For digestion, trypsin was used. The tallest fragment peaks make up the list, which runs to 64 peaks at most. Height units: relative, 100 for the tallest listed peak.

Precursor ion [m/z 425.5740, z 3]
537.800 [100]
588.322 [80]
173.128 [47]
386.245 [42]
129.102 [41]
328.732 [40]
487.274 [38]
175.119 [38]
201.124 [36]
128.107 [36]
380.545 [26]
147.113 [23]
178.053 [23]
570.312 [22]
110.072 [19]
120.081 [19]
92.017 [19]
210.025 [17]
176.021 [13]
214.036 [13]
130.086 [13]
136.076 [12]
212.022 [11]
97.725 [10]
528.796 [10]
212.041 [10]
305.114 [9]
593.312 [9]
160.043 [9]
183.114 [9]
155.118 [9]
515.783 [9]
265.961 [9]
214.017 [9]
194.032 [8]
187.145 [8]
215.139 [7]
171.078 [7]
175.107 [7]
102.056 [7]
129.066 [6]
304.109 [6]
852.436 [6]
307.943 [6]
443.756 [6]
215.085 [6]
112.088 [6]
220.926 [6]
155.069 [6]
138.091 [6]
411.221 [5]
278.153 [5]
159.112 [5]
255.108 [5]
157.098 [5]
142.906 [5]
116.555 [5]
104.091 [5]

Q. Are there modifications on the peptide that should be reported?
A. No reportable modification.

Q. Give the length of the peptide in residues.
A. It contains 11 residues.

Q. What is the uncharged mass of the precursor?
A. 1273.700 Da, where the mass equals 3 times (m/z − 1.00728).

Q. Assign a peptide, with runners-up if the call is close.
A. VTTSDDLVIRR (almost certain)

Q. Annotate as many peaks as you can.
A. 175.12 -> y1+, 328.73 -> y5++, 386.25 -> y6++, 443.76 -> y7++, 487.27 -> y8++, 537.80 -> y9++, 588.32 -> y10++, 201.12 -> b2+, 528.80 -> y9-H2O++, 183.11 -> b2-H2O+, 173.13 -> a2+, 112.09 -> imm. R-NH3

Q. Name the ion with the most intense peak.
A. Ion: y9++. m/z: 537.800. Corresponds to the last 9 residues (TSDDLVIRR), charge 2+.

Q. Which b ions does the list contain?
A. b2.

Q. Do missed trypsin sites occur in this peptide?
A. Yes: after R10 (1 in all).